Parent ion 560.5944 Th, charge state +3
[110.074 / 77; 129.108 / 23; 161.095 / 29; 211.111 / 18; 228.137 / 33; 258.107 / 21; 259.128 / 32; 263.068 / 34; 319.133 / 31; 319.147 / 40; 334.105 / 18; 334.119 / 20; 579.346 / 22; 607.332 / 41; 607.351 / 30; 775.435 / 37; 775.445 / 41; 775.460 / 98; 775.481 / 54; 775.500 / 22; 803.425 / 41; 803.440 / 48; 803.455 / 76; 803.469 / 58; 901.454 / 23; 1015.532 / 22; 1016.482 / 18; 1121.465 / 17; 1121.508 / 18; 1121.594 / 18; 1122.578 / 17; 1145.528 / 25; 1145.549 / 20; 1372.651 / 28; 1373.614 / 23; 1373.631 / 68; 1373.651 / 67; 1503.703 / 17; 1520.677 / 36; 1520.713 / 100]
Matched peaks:
y2 +AA 161.095
b2 +LN 228.137
b12 1372.651
b2-NH3 211.111
Leading candidate: LNEDLRSWTAADM[Oxidation]AA (60%)

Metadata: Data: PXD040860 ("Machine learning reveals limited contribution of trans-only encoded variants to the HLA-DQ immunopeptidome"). Sample: Homo sapiens. Digestion: none; peptides measured without protease treatment. MS used: TripleTOF 5600.